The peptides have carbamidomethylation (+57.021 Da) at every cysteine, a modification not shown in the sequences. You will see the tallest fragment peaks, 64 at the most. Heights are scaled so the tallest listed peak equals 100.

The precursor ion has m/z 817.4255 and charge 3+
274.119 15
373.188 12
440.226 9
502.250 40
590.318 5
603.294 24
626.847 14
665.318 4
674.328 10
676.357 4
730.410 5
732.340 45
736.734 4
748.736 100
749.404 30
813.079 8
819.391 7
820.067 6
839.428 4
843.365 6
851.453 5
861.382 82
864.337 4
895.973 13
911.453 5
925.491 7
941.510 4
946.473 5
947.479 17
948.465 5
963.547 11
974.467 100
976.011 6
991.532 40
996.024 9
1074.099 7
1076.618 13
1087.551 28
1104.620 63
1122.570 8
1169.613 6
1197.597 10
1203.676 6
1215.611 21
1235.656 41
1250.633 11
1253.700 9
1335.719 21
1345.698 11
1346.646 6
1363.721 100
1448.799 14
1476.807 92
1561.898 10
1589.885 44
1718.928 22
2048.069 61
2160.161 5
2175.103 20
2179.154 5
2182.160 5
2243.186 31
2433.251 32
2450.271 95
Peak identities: 1363.721 = b11, 974.467 = y8, 2450.271 = precursor, 1476.807 = b12, 861.382 = y7, 1104.620 = b9, 732.340 = y6, 1589.885 = b13, 1235.656 = b10, 502.250 = y4, 991.532 = b8, 749.404 = b6, 1087.551 = y9, 603.294 = y5, 1718.928 = b14, 1335.719 = a11, 1215.611 = y10, 2175.103 = b18, 274.119 = b2, 1448.799 = a12, 373.188 = int. IMQ, 1345.698 = b11-H2O, 963.547 = a8, 1561.898 = a13, 1197.597 = y10-H2O, 1346.646 = y11, 843.365 = y7-H2O, 911.453 = y15-NH3²⁺, 851.453 = b14-NH3²⁺, 665.318 = y11-NH3²⁺
Sequences that fit:
- ICKPLHELIMQLLEETPEEK - 0.99
Molecular formula: C108H180N26O34S2
Theoretical neutral mass: 2449.2597 Da
Precursor error: -2.0 ppm
Bond coverage: 12 of 19
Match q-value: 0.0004
Observed mass: 2449.255 Da
Order taken from the database: I1-C2, K3-H6, E7-L8, P17-E18, E19-K20

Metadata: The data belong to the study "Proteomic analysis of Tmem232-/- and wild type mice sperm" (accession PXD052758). Organism: Mus musculus. Sample conditions: material: sperm from caudal epididymis; time: 8 weeks old; multiplexed genotypes: Tmem232 knockout and wild type. The proteins underwent trypsin digestion. Note that the instrument was timsTOF Pro. Charge deconvolution was applied to those fragments whose charge was readable.